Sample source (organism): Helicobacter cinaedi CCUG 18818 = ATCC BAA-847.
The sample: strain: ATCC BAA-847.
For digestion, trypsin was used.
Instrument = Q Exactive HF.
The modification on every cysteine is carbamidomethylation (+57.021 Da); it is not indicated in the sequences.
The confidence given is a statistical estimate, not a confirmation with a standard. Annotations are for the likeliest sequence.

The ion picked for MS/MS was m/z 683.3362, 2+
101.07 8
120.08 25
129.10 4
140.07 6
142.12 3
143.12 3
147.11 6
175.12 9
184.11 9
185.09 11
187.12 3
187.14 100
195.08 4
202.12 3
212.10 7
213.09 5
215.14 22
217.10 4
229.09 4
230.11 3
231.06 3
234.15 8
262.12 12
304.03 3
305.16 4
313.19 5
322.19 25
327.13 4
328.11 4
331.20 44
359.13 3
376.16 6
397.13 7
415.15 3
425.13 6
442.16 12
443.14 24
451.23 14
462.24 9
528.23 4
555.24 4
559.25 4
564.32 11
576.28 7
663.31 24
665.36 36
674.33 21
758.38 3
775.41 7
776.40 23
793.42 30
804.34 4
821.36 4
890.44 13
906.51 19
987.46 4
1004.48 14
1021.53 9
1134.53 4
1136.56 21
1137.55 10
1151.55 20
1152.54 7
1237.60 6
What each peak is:
mz,ion
175.12,y1 +R
322.19,y2 +F
451.23,y3 +E
564.32,y4 +I
665.36,y5 +T
793.42,y6 +Q
906.51,y7 +L
1021.53,y8 +D
1136.56,y9 +D
1237.60,y10 +T
230.11,b2 +QT
305.16,y2-NH3
775.41,y6-H2O
776.40,y6-NH3
212.10,b2-H2O
213.09,b2-NH3
327.13,b3-H2O
328.11,b3-NH3
442.16,b4-H2O
443.14,b4-NH3
555.24,b5-H2O
101.07,a1
202.12,a2
674.33,prec-H2O^2+
187.14,internal TI-CO
215.14,internal TI
231.06,internal DD
120.08,immonium F
ID: QTDDLQTIEFR
Probability: 99%
Modified residues: none | Bonds covered: 10 of 10 | Species: Helicobacter cinaedi | Neutral mass: 1364.658 Da | Residues whose order the peaks leave open: none